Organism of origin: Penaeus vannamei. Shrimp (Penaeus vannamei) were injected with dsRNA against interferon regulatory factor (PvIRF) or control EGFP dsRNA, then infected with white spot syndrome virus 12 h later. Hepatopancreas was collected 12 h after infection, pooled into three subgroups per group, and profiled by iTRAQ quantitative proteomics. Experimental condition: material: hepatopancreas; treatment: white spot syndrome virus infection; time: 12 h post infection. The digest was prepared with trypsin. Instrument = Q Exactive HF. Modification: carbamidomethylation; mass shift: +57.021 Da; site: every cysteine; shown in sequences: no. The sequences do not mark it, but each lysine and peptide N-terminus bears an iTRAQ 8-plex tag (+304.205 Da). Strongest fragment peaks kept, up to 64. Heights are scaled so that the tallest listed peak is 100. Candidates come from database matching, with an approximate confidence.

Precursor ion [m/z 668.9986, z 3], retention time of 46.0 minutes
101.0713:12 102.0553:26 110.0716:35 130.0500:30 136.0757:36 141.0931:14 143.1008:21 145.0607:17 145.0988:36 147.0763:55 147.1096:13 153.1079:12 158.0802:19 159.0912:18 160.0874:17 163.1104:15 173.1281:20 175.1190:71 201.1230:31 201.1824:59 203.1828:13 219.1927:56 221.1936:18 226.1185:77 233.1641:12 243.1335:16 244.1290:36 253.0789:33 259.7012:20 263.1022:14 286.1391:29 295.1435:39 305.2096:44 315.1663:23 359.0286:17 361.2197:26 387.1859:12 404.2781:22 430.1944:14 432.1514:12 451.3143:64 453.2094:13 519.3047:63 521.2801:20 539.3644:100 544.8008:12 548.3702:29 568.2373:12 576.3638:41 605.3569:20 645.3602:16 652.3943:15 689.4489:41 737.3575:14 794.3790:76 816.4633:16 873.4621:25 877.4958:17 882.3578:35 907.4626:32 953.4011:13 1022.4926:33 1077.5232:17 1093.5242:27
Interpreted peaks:
175.1190,y1 +R
453.2094,y3 +YD
568.2373,y4 +D
882.3578,y7 +GQE
953.4011,y8 +A
576.3638,b3 +TLG
689.4489,b4 +L
548.3702,a3
101.0713,Imm-Q
102.0553,Imm-E
136.0757,Imm-Y
Match: TLGLFDTAGQEDYDR - high, 99%
Modified residues: only the fixed ones | Formula: C80[13C]7H133N22[15N]O31 | Theoretical neutral mass: 2003.9743 Da | Precursor error: -0.2 ppm | Backbone bonds with an ion: 7 of 14 | Residues the ladder does not order: T1-G3, F5-T7, G9-E11, Y13-D14